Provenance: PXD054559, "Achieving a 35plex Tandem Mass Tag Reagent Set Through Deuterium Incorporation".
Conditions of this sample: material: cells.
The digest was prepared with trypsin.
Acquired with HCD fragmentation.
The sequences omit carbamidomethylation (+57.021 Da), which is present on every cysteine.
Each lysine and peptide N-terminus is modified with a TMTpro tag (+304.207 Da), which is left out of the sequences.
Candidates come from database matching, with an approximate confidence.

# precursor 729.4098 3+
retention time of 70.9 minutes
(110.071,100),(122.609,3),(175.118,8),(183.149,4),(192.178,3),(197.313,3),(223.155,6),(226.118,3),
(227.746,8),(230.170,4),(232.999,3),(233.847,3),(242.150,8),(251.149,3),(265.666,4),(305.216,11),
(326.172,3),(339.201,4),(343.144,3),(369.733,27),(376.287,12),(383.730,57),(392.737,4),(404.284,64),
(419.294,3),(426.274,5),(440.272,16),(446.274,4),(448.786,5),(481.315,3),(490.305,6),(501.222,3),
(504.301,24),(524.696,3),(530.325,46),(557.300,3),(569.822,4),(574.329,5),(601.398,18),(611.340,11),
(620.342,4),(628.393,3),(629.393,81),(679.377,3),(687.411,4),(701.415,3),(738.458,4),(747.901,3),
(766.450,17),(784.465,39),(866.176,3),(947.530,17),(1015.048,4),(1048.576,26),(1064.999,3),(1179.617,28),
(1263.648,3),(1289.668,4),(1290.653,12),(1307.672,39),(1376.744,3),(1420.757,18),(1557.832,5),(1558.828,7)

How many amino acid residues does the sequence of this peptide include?
Number of residues: 16.

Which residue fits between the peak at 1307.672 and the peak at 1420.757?
It works out to 113.085, which fits leucine or isoleucine (L/I) (residue mass 113.084).

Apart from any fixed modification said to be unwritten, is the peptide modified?
No, there is none to report.

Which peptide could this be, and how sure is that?
PQVHIQMTYPLQGLTR (99%)

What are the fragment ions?
- 110.071: imm. H
- 629.393: b(3)
- 383.730: b(4)++
- 530.325: b(2)
- 1307.672: y(11)
- 784.465: y(7)
- 1179.617: y(10)
- 1048.576: y(9)
- 504.301: b(6)++
- 601.398: a(3)
- 1420.757: y(12)
- 947.530: y(8)
- 766.450: b(4)
- 440.272: b(5)++
- 1290.653: y(11)-NH3
- 305.216: tag ion
- 611.340: b(8)-H2O++
- 242.150: internal IQ
- 175.118: y(1)
- 1558.828: y(13) 13C
- 223.155: internal HI-CO
- 1557.832: y(13)
- 574.329: y(5)
- 339.201: internal PLQ
- 687.411: y(6)
- 1289.668: y(11)-H2O
- 620.342: b(8)++
- 738.458: a(4)
- 446.274: y(4)
- 569.822: b(7)++
- 392.737: y(7)++
- 251.149: internal HI
- 557.300: y(5)-NH3

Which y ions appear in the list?
y1, y4, y5, y6, y7, y8, y9, y10, y11, y12 and y13.

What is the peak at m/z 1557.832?
The signal at m/z 1557.832 is annotated y(13): the last 13 residues (HIQMTYPLQGLTR), charge 1+.

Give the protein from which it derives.
Cell adhesion molecule 1 (CADM1, Q9BY67), residues 243 to 258.

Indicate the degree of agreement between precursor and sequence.
By calculation the m/z is 729.4074, which means an error of +3.4 ppm.